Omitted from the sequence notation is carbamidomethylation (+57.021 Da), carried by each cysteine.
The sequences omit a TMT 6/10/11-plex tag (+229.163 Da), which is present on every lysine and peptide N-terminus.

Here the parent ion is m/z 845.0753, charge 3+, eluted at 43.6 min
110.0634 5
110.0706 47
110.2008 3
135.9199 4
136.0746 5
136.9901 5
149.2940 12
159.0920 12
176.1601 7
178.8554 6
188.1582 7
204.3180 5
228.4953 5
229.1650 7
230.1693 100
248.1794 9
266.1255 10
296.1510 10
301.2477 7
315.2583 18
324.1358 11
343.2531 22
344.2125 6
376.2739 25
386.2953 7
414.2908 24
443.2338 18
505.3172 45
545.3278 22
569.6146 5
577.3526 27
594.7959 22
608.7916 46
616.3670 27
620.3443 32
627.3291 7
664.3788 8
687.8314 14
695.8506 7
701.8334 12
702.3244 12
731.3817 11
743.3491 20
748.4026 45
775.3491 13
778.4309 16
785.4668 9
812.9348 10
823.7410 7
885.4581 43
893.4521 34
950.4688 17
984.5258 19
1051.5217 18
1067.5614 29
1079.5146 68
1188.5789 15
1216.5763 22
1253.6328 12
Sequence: LAYSNDGEHWM(ox)VHQDEK [0.99]
Elemental formula: C105[13C]8H167N27[15N]2O35S
Protein: EGF-like repeat and discoidin I-like domain-containing protein 3 (Edil3, O35474)
Location: 410-426
Protein's organism: Mus musculus
Order not fixed by the main ion series: none
Ions assigned: 110.0706 immonium H, 136.0746 immonium Y, 159.0920 immonium W, 230.1693 cleaved tag, 266.1255 HQ internal, 315.2583 a1, 343.2531 b1, 376.2739 y1, 386.2953 a2, 414.2908 b2, 443.2338 y5^2+, 505.3172 y2, 577.3526 b3, 608.7916 b9^2+, 620.3443 y3, 664.3788 b4, 701.8334 b10^2+, 731.3817 y4-NH3, 748.4026 y4, 775.3491 b11^2+, 778.4309 b5, 823.7410 prec-CH4SO^3+, 885.4581 y5, 893.4521 b6, 950.4688 b7, 984.5258 y6, 1051.5217 a8, 1067.5614 y7-CH4SO, 1079.5146 b8, 1188.5789 a9, 1216.5763 b9

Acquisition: Organisms in this study: Homo sapiens and Mus musculus. Recorded for this sample: method: TMT isobaric labelling, high pH reversed-phase fractionation, nanoLC-MS/MS DDA; fraction: fraction 11. Protein digestion was performed with trypsin. Fragmentation by HCD.